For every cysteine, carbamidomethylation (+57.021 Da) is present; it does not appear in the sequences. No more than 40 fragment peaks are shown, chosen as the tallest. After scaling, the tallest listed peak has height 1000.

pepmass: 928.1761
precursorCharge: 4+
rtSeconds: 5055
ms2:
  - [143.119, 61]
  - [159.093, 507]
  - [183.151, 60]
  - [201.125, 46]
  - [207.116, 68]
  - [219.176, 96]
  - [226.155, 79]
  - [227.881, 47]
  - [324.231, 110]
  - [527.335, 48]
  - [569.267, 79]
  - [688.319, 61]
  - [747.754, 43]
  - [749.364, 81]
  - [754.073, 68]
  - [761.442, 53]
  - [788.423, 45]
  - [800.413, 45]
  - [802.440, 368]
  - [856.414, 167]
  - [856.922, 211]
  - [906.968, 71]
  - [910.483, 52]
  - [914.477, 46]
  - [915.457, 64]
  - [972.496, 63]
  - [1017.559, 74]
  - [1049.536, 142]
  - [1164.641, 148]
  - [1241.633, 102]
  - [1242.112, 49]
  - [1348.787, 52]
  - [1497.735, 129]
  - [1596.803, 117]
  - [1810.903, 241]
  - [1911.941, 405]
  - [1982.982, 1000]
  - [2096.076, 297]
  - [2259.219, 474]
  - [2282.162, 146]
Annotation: 802.440: y7, 1017.559: y9 +SK, 1164.641: y10 +F, 1497.735: y13 +SDM, 749.364: y13++, 1596.803: y14 +V, 856.414: y15++ +D, 1810.903: y16 +V, 1911.941: y17 +T, 1982.982: y18 +A, 2096.076: y19 +L, 2282.162: y20 +W, 201.125: internal TV, 226.155: internal KP, 159.093: W immonium, 856.922: y15++ isotope
Peptide matches:
- GTCNYYANSYSFWLATVDVSDMFSKPQSETLK [90%]
Mods: only the fixed ones | Calculated monoisotopic mass: 3708.6753 Da | Error: +0.0 ppm | Share of listed intensity explained: 67% | Backbone bonds with an ion: 11 of 31 | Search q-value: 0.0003 | Observed mass: 3708.675 Da

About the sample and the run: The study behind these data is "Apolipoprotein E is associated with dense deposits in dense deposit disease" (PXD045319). Biological source: Homo sapiens. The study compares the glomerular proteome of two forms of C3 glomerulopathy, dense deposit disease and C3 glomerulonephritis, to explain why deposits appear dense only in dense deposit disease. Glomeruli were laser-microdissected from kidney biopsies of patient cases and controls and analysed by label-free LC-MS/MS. Recorded for this sample: material: laser-microdissected glomeruli (FFPE kidney biopsy); clinical group: C3 glomerulonephritis. Proteins were proteolysed with trypsin.